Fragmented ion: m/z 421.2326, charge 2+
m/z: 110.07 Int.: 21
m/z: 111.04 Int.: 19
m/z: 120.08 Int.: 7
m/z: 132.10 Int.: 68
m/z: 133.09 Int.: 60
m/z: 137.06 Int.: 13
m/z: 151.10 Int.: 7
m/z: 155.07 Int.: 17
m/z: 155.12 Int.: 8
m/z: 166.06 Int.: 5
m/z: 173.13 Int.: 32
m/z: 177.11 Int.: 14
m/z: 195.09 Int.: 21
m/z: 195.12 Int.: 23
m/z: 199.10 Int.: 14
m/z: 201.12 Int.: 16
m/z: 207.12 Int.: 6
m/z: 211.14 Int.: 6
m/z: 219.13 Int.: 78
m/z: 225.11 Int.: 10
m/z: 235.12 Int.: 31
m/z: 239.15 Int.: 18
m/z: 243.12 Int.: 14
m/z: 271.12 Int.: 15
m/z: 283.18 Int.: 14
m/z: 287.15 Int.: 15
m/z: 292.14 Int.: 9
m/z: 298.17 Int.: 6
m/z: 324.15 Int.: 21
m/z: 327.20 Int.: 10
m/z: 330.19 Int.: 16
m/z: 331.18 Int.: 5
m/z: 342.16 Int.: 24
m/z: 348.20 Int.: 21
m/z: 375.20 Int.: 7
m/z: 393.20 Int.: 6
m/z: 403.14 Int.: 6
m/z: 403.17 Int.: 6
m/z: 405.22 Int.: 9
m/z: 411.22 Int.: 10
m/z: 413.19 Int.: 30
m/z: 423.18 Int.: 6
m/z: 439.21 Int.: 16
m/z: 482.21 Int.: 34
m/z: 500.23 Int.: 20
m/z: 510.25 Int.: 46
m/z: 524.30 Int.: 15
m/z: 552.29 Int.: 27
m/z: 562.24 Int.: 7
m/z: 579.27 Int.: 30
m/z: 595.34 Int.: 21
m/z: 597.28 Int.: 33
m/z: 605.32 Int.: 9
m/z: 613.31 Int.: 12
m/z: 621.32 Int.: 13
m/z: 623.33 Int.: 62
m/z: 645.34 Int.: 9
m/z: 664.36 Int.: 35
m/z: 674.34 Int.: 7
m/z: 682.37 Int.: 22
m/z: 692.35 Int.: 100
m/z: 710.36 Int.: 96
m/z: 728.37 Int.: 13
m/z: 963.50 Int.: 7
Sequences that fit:
#1 LPHGFASL: 99%
Intensity explained: 61% | Cleavages seen: 7 of 7 | Protein: Endosome/lysosome-associated apoptosis and autophagy regulator 1 (ELAPOR1, Q6UXG2) | Location: 130-137 | Organism: Homo sapiens | Neutral mass: 840.451 Da
Annotation: 692.35 -> b7-18 | 710.36 -> b7 | 219.13 -> y2 | 132.10 -> y1 | 623.33 -> b6 | 510.25 -> internal-PHGFA | 597.28 -> internal-PHGFAS | 235.12 -> internal-PH | 413.19 -> internal-HGFA | 552.29 -> b5 | 342.16 -> internal-HGF | 682.37 -> a7 | 110.07 -> H immonium | 195.09 -> internal-HG | 595.34 -> a6 | 348.20 -> b3 | 330.19 -> b3-18 | 201.12 -> y2-18 | 439.21 -> internal-PHGF | 524.30 -> a5 | 728.37 -> y7 | 613.31 -> y6-18 | 292.14 -> internal-PHG | 405.22 -> b4 | 605.32 -> b6-18 | 120.08 -> F immonium | 211.14 -> b2 | 207.12 -> internal-PH-28

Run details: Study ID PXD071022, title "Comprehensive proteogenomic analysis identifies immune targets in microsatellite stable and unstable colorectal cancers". The sample was prepared from Homo sapiens. No protease was used to prepare these peptides. What were the spectra measured on? Orbitrap Ascend.